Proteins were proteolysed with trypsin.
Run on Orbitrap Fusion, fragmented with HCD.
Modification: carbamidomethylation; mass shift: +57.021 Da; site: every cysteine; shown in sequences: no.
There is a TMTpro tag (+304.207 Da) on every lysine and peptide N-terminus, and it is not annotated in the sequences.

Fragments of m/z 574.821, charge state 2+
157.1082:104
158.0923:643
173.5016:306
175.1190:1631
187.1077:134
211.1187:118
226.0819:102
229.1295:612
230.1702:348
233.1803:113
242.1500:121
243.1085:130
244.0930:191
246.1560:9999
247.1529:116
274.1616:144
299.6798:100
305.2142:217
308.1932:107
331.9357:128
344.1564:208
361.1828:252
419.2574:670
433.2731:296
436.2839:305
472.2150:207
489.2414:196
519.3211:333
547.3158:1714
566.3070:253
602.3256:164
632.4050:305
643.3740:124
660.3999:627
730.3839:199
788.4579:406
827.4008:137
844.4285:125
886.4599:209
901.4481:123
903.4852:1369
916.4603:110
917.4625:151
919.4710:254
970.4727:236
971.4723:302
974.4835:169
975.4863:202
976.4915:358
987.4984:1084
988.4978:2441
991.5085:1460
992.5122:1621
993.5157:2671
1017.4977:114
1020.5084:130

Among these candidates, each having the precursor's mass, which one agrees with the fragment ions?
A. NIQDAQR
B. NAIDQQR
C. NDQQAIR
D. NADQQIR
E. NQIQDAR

E.

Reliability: 0.99
Ion assignments: y1-H2O (157.1082); y1-NH3 (158.0923); y1 (175.1190); y2-NH3 (229.1295); internal QI (242.1500); internal QD (244.0930); y2 (246.1560); tag ion (305.2142); y3-NH3 (344.1564); y3 (361.1828); b1 (419.2574); y4-NH3 (472.2150); y4 (489.2414); a2 (519.3211); b2 (547.3158); precursor-NH3(2+) (566.3070); y5 (602.3256); a3 (632.4050); b3-NH3 (643.3740); b3 (660.3999); y6 (730.3839); b4 (788.4579); b5-NH3 (886.4599); b5 (903.4852)